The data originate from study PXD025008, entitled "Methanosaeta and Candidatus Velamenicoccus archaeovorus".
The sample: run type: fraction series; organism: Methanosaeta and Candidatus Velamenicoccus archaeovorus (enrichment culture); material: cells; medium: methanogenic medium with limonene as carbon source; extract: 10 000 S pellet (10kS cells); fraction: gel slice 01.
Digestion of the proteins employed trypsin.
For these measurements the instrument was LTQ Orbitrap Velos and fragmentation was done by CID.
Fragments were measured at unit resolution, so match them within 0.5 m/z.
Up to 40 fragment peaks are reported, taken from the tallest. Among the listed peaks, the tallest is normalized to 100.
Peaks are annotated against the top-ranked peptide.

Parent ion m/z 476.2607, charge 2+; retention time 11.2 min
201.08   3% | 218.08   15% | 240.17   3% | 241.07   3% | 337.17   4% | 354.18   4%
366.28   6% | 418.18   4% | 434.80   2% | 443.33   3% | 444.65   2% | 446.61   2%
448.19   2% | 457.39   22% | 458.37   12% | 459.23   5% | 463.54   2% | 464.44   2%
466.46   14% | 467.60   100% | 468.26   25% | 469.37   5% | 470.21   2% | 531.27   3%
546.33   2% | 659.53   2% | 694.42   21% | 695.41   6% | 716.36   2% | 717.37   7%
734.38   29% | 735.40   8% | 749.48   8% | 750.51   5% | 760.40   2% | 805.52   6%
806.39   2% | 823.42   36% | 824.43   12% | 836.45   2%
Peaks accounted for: y2 +AK 218.08, y4 +AE 418.18, y5 +I 531.27, y6 +Y 694.42, y7 +E 823.42, b6 734.38, y2-NH3 201.08, b2-H2O 240.17, b6-H2O 716.36, b6-NH3 717.37, precursor-H2O++ 467.60, y6 isotope 695.41, b6 isotope 735.40, y7 isotope 824.43
Potential peptides:
  KEYIAEAK 99%
Modifications: none
Chemical formula: C43H70N10O14
Mass error: -0.5 ppm
Intensity explained: 63%
Bonds covered: 5 of 7
Order not shown by the fragments: A5-E6, A7-K8